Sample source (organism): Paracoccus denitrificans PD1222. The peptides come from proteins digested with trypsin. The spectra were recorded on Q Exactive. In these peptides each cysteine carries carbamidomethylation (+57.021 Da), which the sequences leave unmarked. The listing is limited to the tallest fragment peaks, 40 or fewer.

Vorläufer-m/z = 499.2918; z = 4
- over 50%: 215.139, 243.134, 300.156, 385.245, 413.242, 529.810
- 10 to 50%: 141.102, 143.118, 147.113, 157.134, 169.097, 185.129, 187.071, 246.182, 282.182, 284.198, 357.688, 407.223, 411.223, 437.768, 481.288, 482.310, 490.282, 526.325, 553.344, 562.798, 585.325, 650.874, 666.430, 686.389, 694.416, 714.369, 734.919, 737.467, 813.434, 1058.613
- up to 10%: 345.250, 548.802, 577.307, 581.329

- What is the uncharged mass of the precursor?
  Multiplying (m/z − 1.00728) by 4 gives a neutral mass of 1993.138 Da.

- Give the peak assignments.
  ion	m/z
y1 +K	147.113
y2 +V	246.182
y3 +V	345.250
y4 +H	482.310
y5 +A	553.344
y6 +L	666.430
y7 +A	737.467
y8^2+ +H	437.768
y9^2+ +S	481.288
y10 +P	1058.613
y10^2+	529.810
y12^2+ +LE	650.874
y13^2+ +A	686.389
y14^2+ +P	734.919
y14^3+	490.282
b2 +LE	243.134
b3 +G	300.156
b4 +I	413.242
b5 +I	526.325
b7 +PA	694.416
y11-H2O^2+	585.325
a2	215.139
a4	385.245
int(PA-CO)	141.102
int(AL-CO)	157.134
int(PA)	169.097
int(AL)	185.129
int(EG)	187.071
int(IPA)	282.182
int(GII)	284.198
int(PALE)	411.223
int(PSHALA)	577.307

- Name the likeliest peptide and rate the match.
  LEGIIPALEPSHALAHVVK
Probability correct: 99%

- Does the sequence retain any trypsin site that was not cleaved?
  It has none.

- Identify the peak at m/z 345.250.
  m/z 345.250, ion y3, the last 3 residues (VVK), charge 1+.

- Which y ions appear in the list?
  y1, y2, y3, y4, y5, y6, y7, y8, y9, y10, y12, y13 and y14.